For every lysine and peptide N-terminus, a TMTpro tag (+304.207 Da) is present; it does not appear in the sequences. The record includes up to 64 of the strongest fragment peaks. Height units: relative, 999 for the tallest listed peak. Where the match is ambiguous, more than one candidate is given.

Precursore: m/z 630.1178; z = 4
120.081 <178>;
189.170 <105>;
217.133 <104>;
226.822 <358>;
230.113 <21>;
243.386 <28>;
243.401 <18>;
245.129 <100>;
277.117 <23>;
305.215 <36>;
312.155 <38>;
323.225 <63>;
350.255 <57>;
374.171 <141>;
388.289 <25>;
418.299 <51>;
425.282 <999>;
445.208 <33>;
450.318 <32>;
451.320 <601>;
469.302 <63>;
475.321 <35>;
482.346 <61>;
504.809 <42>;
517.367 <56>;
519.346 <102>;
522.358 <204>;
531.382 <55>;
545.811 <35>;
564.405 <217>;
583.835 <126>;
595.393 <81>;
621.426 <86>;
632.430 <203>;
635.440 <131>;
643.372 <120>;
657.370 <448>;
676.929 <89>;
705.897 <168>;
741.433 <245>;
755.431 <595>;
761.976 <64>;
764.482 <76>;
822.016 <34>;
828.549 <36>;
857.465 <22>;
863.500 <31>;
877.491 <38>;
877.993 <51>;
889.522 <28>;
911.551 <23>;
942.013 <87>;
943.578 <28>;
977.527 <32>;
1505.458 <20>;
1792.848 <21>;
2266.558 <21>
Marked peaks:
  451.32 y_1
  564.41 y_2
  635.44 y_3
  764.48 y_4
  911.55 y_5
  504.81 y_6(2+)
  475.32 b_2
  583.84 b_7(2+)
  657.37 b_8(2+)
  705.90 b_9(2+)
  755.43 b_10(2+)
  877.49 b_12(2+)
  942.01 b_13(2+)
  977.53 b_14(2+)
  889.52 b_5-NH3
  217.13 int FP-CO
  245.13 int FP
  277.12 int FE
  374.17 int PFE
  445.21 int PFEA
  120.08 immonium F
  305.22 intact tag
  877.99 b_12(2+) M+1
Possible peptides:
#1 GIFQRPYFPVPFEALK [98%]
Modifications: only the fixed ones
Molecular formula: C111[13C]14H187N23[15N]4O27
Error: -0.8 ppm
Cleavages seen: 10 of 15
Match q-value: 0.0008
Species: Bdellovibrio bacteriovorus
Order not fixed by the main ion series: G1-I2, F3-Y7

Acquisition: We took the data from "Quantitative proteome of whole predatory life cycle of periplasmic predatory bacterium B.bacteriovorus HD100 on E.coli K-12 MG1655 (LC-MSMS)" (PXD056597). The material is from Bdellovibrio bacteriovorus HD100. Experimental condition: strain: HD100 and K-12 MG1655; material: cell pellet; genotype: wild type; medium: Ca/HEPES buffer. Protease used: trypsin. Tandem mass spectra were obtained on Orbitrap Fusion Lumos.